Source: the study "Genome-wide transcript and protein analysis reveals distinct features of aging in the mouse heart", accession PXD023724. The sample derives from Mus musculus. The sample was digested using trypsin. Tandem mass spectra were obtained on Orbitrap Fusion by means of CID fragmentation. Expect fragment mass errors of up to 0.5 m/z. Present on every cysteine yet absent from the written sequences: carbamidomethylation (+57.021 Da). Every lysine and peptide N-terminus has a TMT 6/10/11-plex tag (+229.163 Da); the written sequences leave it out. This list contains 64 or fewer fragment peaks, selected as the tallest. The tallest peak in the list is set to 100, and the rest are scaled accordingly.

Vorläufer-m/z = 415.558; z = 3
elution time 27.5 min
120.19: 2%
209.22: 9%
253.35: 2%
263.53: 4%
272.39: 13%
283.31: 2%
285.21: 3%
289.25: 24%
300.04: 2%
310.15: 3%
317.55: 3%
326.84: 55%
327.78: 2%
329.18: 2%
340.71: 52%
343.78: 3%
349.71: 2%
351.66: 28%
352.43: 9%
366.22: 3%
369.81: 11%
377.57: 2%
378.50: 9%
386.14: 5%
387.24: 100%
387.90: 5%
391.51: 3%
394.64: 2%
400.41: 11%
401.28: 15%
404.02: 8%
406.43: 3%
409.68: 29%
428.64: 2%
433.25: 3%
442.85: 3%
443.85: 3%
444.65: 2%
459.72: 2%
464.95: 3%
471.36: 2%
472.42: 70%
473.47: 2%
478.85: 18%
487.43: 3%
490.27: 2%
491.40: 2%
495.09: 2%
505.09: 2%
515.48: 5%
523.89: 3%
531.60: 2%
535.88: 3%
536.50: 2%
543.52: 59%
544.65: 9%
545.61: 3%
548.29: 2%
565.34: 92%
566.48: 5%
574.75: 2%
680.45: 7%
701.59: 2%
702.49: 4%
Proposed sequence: IEAHFENR 0.99
Elemental formula: C52[13C]4H86N15[15N]O16 | Bonds covered: 5 of 7 | From protein: Troponin T, cardiac muscle (Tnnt2, P50752) | Location: 119-126 | Species: Mus musculus | Neutral mass: 1243.652 Da | Cleavage: one end was not made by the enzyme | Stretches of unproven order: I1-E2, F5-E6
Fragment matches: 289.25 -> y2 +NR; 565.34 -> y4 +FE; 283.31 -> y4++; 702.49 -> y5 +H; 351.66 -> y5++; 387.24 -> y6++ +A; 472.42 -> b2 +IE; 543.52 -> b3 +A; 272.39 -> b3++; 680.45 -> b4 +H; 340.71 -> b4++; 478.85 -> b6++ +FE; 535.88 -> b7++ +N; 401.28 -> y3-NH3; 378.50 -> y6-H2O++; 515.48 -> a3; 409.68 -> prec-H2O+++; 120.19 -> F immonium; 473.47 -> b2 13C; 544.65 -> b3 13C; 566.48 -> y4 13C